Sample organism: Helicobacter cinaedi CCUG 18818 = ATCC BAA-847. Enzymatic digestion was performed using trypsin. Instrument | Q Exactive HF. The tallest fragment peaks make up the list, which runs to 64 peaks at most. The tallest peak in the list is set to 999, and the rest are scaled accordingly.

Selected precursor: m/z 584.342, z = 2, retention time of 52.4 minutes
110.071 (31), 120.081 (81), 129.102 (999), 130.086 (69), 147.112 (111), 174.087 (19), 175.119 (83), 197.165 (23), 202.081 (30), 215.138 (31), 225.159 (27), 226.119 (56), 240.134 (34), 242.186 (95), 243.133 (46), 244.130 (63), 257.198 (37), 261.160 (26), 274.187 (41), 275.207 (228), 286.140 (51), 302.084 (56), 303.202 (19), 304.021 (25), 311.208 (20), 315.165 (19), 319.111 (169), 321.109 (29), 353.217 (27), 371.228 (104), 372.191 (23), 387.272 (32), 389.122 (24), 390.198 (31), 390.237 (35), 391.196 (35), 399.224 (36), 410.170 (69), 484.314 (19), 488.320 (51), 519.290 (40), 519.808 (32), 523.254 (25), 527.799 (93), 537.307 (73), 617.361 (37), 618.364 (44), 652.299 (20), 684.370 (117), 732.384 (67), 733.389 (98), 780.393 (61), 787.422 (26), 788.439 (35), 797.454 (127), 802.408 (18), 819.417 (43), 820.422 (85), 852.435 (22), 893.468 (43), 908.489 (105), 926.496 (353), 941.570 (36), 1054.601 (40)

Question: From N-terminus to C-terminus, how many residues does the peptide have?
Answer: Number of residues: 9.

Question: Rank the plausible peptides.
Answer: LKELFFDKK (confidence 0.99)

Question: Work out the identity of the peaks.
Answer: 147.112 y1, 275.207 y2, 390.237 y3, 537.307 y4, 684.370 y5, 797.454 y6, 926.496 y7, 1054.601 y8, 527.799 y8++, 242.186 b2, 371.228 b3, 484.314 b4, 893.468 b7, 129.102 y1-H2O, 130.086 y1-NH3, 257.198 y2-H2O, 519.290 y4-H2O, 908.489 y7-H2O, 225.159 b2-NH3, 353.217 b3-H2O, 391.196 internal FDK, 410.170 internal FFD, 523.254 internal LFFD, 120.081 Imm-F

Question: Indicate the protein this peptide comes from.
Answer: Exopolyphosphatase (ppx, A0AAI8QG52), residues 165 to 173.

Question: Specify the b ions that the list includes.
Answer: b2, b3, b4 and b7.

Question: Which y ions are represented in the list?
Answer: y1, y2, y3, y4, y5, y6, y7 and y8.